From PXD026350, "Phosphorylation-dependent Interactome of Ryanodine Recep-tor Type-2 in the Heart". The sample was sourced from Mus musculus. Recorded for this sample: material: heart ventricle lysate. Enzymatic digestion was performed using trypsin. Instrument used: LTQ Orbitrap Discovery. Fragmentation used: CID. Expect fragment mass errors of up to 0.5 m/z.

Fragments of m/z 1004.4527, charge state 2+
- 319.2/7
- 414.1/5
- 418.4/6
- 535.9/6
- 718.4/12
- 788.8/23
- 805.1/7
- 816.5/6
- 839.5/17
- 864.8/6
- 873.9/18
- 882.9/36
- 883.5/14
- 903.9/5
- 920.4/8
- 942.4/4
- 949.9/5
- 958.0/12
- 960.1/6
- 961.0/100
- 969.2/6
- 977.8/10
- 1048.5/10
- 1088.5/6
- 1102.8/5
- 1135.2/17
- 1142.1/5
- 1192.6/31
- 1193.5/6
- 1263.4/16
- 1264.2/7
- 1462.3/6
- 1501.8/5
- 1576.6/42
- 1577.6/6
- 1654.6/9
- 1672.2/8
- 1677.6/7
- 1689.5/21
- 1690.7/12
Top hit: [+57.0215]-SVSTPSEAGSQDSGDGAVGSR, probability 0.60
Measured neutral mass: 2006.891 Da
Annotated peaks: 319.2 is y3; 414.1 is b4-H2O; 418.4 is y4; 718.4 is y8; 788.8 is y17^2; 816.5 is b8; 839.5 is y18^2; 873.9 is y19-H2O^2; 882.9 is y19^2; 920.4 is y10; 942.4 is b10-H2O; 1048.5 is y11; 1088.5 is b11; 1135.2 is y12; 1192.6 is y13; 1193.5 is y13 M+1; 1263.4 is y14; 1264.2 is y14 M+1; 1576.6 is y17; 1577.6 is y17 M+1; 1677.6 is y18; 1689.5 is b18